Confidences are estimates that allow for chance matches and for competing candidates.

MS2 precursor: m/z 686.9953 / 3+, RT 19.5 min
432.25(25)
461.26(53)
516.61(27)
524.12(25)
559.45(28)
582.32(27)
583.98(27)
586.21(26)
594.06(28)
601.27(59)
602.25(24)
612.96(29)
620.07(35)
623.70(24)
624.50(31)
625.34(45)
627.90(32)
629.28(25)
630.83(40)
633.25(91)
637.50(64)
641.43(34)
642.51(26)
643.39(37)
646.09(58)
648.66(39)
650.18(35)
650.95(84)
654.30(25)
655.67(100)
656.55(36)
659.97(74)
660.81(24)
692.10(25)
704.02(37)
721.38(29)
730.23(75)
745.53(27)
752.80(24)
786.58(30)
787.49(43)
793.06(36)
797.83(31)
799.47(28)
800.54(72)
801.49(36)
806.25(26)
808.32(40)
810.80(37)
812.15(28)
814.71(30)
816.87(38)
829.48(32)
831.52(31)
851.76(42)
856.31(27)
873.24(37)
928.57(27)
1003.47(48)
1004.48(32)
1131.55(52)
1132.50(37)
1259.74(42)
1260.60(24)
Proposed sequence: M[+15.9949]AGSGGLGGGAGGGQGAGAGQGAALR
Match probability: 45%
Precursor neutral mass: 2057.964 Da
Assignments:
| m/z | ion |
|---|---|
| 629.28 | b8-H2O+ |
| 650.18 | y16++ |
| 800.54 | y9+ |
| 801.49 | y9+ 13C |
| 928.57 | y11+ |
| 1003.47 | b14+ |
| 1004.48 | b14+ 13C |
| 1131.55 | b15+ |
| 1132.50 | b15+ 13C |

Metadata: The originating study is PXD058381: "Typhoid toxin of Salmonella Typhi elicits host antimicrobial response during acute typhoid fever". This one is from Homo sapiens. Conditions of this sample: material: blood plasma, immunodepleted of 14 abundant proteins. Protease for the digest: trypsin. For these measurements the instrument was LTQ Orbitrap Elite and fragmentation was done by CID. MS2 resolution: low (0.5 m/z tolerance).